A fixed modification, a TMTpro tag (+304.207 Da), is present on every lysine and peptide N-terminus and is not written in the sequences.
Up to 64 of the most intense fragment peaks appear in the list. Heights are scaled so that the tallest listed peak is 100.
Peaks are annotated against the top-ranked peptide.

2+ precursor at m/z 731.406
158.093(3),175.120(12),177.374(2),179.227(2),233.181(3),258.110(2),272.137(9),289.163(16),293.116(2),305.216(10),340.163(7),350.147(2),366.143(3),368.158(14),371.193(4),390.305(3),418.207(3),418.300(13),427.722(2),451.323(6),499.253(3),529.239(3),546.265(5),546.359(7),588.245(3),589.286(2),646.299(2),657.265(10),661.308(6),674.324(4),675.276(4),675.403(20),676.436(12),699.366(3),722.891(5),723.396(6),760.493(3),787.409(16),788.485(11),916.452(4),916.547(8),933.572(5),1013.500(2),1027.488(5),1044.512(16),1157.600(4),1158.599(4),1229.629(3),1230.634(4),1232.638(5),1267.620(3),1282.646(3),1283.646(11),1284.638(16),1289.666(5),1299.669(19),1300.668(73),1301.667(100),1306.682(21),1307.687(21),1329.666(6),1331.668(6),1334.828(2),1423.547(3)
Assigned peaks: 675.403 = b_3+, 1044.512 = y_8+, 787.409 = y_6+, 289.163 = y_2+, 418.300 = b_1+, 175.120 = y_1+, 788.485 = b_4+, 305.216 = tag ion, 272.137 = y_2-NH3+, 916.547 = b_5+, 546.359 = b_2+, 723.396 = p-NH3++ M+1, 1027.488 = y_8-NH3+, 546.265 = y_4+, 722.891 = p-NH3++, 674.324 = y_5+, 916.452 = y_7+, 371.193 = internal QEL, 390.305 = a_1+, 760.493 = a_4+, 529.239 = y_4-NH3+, 418.207 = y_3+, 158.093 = y_1-NH3+, 499.253 = internal QELQ
Proposed peptides:
1) LQELQQENR: 0.99
Mods: only the fixed ones
Elemental formula: C55[13C]7H105N17[15N]2O21
Monoisotopic mass: 1460.7908 Da
Bonds covered: 8 of 8
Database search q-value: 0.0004
Protein's organism: Mus musculus
Neutral mass: 1460.797 Da
Order not shown by the fragments: none

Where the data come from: This one is from Mus musculus. The peptides come from proteins digested with trypsin. The mass spectrometer used was Orbitrap Exploris 480, with HCD as the fragmentation method.